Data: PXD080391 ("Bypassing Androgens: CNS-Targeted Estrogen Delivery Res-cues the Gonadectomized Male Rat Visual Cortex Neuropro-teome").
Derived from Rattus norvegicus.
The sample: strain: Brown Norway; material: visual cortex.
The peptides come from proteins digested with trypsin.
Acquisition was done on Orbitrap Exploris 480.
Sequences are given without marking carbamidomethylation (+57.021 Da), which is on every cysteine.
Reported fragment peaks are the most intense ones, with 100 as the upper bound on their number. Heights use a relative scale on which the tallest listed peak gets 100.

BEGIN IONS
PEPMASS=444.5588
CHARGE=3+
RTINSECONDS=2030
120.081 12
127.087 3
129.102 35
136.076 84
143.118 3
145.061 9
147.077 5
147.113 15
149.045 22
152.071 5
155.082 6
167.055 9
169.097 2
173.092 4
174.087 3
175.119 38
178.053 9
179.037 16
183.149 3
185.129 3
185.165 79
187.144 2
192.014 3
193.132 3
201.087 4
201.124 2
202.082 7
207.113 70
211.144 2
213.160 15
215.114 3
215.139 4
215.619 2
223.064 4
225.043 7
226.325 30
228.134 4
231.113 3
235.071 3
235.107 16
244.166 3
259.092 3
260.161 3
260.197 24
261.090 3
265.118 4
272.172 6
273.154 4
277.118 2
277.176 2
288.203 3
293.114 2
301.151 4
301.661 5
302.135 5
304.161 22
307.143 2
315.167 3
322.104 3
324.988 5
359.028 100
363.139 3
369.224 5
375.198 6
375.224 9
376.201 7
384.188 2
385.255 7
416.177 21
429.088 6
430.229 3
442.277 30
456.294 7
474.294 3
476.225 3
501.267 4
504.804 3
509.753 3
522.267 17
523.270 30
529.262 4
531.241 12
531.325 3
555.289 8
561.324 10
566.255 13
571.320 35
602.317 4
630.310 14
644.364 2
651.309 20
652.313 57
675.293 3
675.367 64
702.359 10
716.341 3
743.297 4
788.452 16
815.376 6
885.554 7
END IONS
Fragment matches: b2 145.061, y1 175.119, y3(2+) 193.132, b3 273.154, y2 288.203, b6-17(2+) 307.143, b4-18 384.188, y3 385.255, y4 442.277, b5 531.241, y5 571.320, a6 602.317, b6 630.310, y6 702.359
Rank 1: SGKEEVMEGPLR
Est. probability: 0.90
Mods: none | Chemical formula: C55H94N16O20S | Explained intensity: 14% | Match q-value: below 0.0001 | Measured neutral mass: 1330.655 Da | Stretches of unproven order: S1-G2
Probably co-isolated: VINSVDIK, 2+, precursor 444.26. Ions: y1 147.113, b2 213.160, y2 260.197, y3 375.224, y4 474.294, y5 561.324, y6 675.367, y7 788.452